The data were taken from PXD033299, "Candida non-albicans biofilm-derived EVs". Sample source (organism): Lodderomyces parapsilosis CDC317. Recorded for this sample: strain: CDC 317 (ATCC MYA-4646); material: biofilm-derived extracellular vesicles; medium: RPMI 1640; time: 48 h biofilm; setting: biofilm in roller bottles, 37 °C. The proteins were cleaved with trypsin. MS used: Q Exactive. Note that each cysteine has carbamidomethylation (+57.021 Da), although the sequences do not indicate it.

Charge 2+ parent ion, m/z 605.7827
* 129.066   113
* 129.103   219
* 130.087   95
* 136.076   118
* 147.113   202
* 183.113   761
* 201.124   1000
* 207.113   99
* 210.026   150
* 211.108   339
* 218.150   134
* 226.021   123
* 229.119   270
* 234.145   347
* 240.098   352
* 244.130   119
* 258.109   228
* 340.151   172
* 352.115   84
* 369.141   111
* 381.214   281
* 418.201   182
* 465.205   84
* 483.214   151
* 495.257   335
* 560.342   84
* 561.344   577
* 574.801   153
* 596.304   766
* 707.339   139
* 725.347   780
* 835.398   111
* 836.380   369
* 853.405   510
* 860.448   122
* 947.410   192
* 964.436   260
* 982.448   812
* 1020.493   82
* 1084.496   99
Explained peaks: 129.103 is y1-H2O, 130.087 is y1-NH3, 147.113 is y1, 201.124 is a2, 211.108 is b2-H2O, 229.119 is b2, 234.145 is y2, 240.098 is internal EQ-H2O, 258.109 is internal EQ, 340.151 is b3-H2O, 381.214 is y3, 418.201 is y7-H2O++, 483.214 is y8-NH3++, 495.257 is y4, 596.304 is y5, 707.339 is y6-H2O, 725.347 is y6, 835.398 is y7-H2O, 836.380 is y7-NH3, 853.405 is y7, 964.436 is y8-H2O, 982.448 is y8
Hits: {"EVEQETNFSK": 0.99}
Mods: none; Precursor mass error: -0.4 ppm; Explained intensity: 71%; Bond coverage: 8 of 9; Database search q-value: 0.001